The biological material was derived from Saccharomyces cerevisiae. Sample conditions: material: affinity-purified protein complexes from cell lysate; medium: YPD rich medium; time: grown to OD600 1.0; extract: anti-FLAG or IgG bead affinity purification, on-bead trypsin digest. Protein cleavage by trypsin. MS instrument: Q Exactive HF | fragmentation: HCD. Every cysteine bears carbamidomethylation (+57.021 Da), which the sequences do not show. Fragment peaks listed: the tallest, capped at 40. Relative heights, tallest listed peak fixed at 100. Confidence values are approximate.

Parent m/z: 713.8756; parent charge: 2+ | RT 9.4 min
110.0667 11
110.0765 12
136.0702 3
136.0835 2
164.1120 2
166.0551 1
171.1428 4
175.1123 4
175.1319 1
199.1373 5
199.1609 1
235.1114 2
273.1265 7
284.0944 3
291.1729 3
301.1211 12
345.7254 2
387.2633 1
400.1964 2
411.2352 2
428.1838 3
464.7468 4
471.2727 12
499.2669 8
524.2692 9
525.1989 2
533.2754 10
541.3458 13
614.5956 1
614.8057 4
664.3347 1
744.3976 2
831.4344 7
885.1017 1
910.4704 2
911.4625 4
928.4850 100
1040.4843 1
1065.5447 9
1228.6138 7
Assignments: y6 at 744.3976 | y7 at 831.4344 | y8 at 928.4850 | y8(2+) at 464.7468 | y9 at 1065.5447 | y9(2+) at 533.2754 | y10 at 1228.6138 | y10(2+) at 614.8057 | y11(2+) at 664.3347 | b4 at 499.2669 | b9 at 1040.4843 | y8-18 at 910.4704 | y8-17 at 911.4625 | y9-18(2+) at 524.2692 | a4 at 471.2727 | int VYH at 400.1964
Potential peptides:
#1 VVYHPSNNELVR (firm)
Mass error: +0.1 ppm | Cleavages seen: 7 of 11 | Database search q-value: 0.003 | From protein: Small ribosomal subunit protein eS8A (RPS8A, P0CX39) | Protein's organism: Saccharomyces cerevisiae | Precursor neutral mass: 1425.737 Da | Order taken from the database: N7-E9, L10-R12